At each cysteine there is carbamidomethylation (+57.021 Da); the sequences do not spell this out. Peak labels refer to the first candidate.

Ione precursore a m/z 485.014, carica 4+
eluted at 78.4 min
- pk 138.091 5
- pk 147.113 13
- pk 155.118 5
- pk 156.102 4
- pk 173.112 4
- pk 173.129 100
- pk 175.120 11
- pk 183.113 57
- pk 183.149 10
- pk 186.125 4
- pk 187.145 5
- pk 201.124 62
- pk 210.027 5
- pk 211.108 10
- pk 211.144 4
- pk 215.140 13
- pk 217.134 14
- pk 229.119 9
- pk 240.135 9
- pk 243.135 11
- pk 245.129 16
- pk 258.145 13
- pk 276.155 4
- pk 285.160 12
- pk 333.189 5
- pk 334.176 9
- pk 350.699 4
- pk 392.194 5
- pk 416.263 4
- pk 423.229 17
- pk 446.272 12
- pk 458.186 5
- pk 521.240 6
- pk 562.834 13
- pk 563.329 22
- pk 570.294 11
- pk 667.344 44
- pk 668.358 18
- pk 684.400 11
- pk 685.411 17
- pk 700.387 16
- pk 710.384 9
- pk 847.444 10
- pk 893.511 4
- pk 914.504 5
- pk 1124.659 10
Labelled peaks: 147.113: y1 +K | 276.155: y2 +E | 423.229: y3 +F | 570.294: y4 +F | 667.344: y5 +P | 334.176: y5(2+) | 893.511: y7 +LL | 201.124: b2 +TV | 258.145: y2-18 | 183.113: b2-18 | 173.129: a2 | 183.149: int. LP-28 | 211.108: int. VE-18 | 211.144: int. LP | 217.134: int. PF-28 | 229.119: int. VE | 245.129: int. PF | 392.194: int. PFF | 521.240: int. PFFE
Best match: TVEVDDEKKLLPFFEK - fairly confident
Modified residues: none
Formula: C90H141N19O28
Bonds covered: 7 of 15
Taxon: Toxoplasma gondii

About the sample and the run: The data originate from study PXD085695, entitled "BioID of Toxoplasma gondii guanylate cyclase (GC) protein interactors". Sample source (organism): Toxoplasma gondii RH. The sample: strain: RH; material: tachyzoites (purified from human foreskin fibroblasts); treatment: biotin 160 µM; time: 18 h; medium: D10 medium on human foreskin fibroblasts; extract: streptavidin pull-down of biotinylated proteins, on-bead trypsin digest. Proteins were cut into peptides with trypsin. Spectra from Q Exactive.